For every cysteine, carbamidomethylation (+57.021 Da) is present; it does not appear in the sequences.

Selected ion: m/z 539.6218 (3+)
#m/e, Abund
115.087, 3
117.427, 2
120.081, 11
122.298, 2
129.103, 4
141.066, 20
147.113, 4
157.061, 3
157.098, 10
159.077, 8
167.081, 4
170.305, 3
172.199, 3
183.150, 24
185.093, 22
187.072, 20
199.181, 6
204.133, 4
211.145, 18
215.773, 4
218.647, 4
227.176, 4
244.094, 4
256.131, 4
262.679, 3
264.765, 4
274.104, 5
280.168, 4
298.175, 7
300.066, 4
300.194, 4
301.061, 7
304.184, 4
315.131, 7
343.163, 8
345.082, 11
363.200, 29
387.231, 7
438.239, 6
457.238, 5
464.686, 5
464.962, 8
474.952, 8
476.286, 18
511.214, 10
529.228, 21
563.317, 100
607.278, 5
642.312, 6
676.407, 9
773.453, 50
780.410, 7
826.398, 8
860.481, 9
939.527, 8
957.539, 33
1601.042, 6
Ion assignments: 363.200 = y(3) +STR | 476.286 = y(4) +I | 563.317 = y(5) +S | 676.407 = y(6) +L | 773.453 = y(7) +P | 387.231 = y(7)++ | 860.481 = y(8) +S | 957.539 = y(9) +P | 187.072 = b(2) +AD | 274.104 = b(3) +S | 939.527 = y(9)-H2O | 529.228 = b(6)-H2O | 642.312 = b(7)-H2O | 826.398 = b(9)-H2O | 159.077 = a(2) | 157.098 = int(PS-CO) | 167.081 = int(PS-H2O) | 183.150 = int(LP-CO) | 185.093 = int(PS) | 211.145 = int(LP) | 280.168 = int(LPS-H2O) | 298.175 = int(LPS) | 300.194 = int(SVL)
Candidate peptides:
1. ADSSSVLPSPLSISTR (99%)
Molecular formula: C68H117N19O26 | Calculated monoisotopic mass: 1615.8417 Da | Bonds covered: 9 of 15 | Organism: Homo sapiens | Neutral mass: 1615.844 Da | Residues the ladder does not order: A1-D2, S4-L7, S14-R16

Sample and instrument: The analysed material came from Homo sapiens. The protease here was trypsin. MS2 fragmentation method: HCD.